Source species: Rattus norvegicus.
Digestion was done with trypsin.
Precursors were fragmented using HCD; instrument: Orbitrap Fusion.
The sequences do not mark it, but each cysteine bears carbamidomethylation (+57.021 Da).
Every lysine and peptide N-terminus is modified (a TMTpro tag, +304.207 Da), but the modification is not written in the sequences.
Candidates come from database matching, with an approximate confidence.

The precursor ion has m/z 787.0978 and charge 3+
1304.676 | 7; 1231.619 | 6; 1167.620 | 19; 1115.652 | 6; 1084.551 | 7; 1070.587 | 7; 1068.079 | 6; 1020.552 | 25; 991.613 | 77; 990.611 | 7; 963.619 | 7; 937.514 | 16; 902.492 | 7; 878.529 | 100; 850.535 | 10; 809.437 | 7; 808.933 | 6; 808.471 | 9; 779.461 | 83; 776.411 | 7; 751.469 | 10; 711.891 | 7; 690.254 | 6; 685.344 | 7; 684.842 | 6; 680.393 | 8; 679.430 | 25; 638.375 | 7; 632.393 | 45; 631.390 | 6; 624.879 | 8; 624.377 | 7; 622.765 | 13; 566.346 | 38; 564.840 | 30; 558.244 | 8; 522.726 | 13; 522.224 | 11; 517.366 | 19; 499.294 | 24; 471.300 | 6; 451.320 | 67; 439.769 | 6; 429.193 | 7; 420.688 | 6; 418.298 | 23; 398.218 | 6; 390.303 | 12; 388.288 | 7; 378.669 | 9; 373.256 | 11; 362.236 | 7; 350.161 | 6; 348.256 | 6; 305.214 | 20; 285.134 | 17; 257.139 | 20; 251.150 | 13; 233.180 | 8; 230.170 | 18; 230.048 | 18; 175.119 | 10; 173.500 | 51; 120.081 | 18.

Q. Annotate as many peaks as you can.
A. 878.53 -> b(5)+, 779.46 -> b(4)+, 991.61 -> b(6)+, 451.32 -> y(1)+, 632.39 -> b(3)+, 566.35 -> y(2)+, 564.84 -> b(7)++, 679.43 -> y(3)+, 1020.55 -> y(6)-CH4SO+, 418.30 -> b(1)+, 257.14 -> int(HF-CO), 305.21 -> tag ion, 517.37 -> b(2)+, 1167.62 -> y(7)-CH4SO+, 120.08 -> immonium F, 285.13 -> int(HF), 937.51 -> y(5)+, 251.15 -> int(IH), 390.30 -> a(1)+, 850.54 -> a(5)+, 751.47 -> a(4)+, 808.47 -> y(4)+, 776.41 -> b(10)++, 685.34 -> y(8)++ 13C, 1304.68 -> y(8)-CH4SO+, 1084.55 -> y(6)+, 963.62 -> a(6)+, 638.38 -> b(8)++, 711.89 -> b(9)++, 684.84 -> y(8)++, 398.22 -> int(IHF), 1231.62 -> y(7)+

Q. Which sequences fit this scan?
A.
- LVDFVIHFM[+15.9949]EEIDK (very strong)

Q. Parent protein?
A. Actin related protein 2/3 complex, subunit 4 (Arpc4, A0ABZ3NNN1), residues 176 to 189.

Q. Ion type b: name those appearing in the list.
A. b1, b2, b3, b4, b5, b6, b7, b8, b9 and b10.